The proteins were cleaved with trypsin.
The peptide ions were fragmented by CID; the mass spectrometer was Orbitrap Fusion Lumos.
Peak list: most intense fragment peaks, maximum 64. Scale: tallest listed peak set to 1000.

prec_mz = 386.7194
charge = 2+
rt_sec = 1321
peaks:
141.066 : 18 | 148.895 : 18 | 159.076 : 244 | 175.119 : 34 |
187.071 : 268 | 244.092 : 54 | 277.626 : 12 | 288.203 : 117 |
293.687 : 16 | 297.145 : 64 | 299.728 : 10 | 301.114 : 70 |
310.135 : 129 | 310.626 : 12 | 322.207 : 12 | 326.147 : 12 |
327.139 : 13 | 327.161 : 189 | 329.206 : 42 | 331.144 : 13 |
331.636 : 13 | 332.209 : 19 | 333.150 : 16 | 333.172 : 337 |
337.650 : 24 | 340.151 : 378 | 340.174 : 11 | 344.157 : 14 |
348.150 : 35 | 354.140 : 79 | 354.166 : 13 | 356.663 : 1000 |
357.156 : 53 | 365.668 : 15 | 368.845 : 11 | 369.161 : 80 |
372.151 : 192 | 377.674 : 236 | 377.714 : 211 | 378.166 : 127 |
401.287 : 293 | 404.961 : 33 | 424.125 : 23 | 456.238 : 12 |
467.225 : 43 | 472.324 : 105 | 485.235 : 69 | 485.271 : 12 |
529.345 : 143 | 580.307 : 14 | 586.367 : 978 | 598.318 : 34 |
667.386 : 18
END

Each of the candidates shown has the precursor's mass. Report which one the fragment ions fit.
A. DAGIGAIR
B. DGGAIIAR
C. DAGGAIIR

The answer is C.

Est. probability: 99%
Ion assignments: 159.08 a2; 175.12 y1; 187.07 b2; 244.09 b3; 288.20 y2; 293.69 y6(2+); 301.11 b4; 329.21 y7(2+); 344.16 a5; 354.14 b5-H2O; 372.15 b5; 377.71 precursor-H2O(2+); 401.29 y3; 467.23 b6-H2O; 472.32 y4; 485.24 b6; 529.35 y5; 580.31 b7-H2O; 586.37 y6; 598.32 b7